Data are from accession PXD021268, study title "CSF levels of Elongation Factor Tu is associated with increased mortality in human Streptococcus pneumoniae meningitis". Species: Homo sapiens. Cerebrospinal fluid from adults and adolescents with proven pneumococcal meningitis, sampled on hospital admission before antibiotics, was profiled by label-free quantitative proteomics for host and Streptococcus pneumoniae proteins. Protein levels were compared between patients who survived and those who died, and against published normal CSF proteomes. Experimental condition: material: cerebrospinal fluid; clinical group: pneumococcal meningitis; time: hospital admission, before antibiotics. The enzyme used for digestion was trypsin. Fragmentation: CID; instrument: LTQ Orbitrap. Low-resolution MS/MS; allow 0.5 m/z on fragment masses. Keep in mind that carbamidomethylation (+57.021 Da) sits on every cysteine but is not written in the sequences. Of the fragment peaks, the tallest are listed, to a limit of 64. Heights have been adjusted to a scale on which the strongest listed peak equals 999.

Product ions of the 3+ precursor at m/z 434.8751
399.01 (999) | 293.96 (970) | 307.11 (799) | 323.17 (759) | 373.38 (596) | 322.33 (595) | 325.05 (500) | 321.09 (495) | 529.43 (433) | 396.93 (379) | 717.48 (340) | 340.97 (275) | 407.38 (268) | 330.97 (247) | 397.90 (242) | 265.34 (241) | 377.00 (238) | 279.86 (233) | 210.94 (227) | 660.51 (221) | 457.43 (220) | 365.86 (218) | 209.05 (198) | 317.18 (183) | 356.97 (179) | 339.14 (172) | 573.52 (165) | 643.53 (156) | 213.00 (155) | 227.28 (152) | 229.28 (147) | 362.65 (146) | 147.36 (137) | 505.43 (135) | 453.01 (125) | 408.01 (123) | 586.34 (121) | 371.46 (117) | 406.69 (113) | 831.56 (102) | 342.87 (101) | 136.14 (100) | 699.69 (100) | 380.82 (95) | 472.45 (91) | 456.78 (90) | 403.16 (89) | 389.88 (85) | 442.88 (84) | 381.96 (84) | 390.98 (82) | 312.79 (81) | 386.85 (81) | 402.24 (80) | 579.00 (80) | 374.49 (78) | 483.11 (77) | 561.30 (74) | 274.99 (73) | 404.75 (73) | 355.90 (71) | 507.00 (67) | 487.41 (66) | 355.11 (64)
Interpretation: RHYEGSTVPEK
Confidence: very high
Theoretical neutral mass: 1301.6364 Da
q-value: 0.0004
Organism: Homo sapiens
Specificity: one end was not made by the enzyme
Stretches of unproven order: R1-Y3, P9-E10
Peak assignments: {"y1+ +K": 147.36, "y3+ +PE": 373.38, "y4+ +V": 472.45, "y5+ +T": 573.52, "y6+ +S": 660.51, "y6++": 330.97, "y7+ +G": 717.48, "b3++ +RHY": 229.28, "b4+ +E": 586.34, "b4++": 293.96, "b5++ +G": 322.33, "b6++ +S": 365.86, "b7+ +T": 831.56, "b10++ +VPE": 579.00, "b6-H2O++": 356.97, "y9++ or b9-H2O++": 505.43, "imm(Y)": 136.14, "y3+ isotope": 374.49}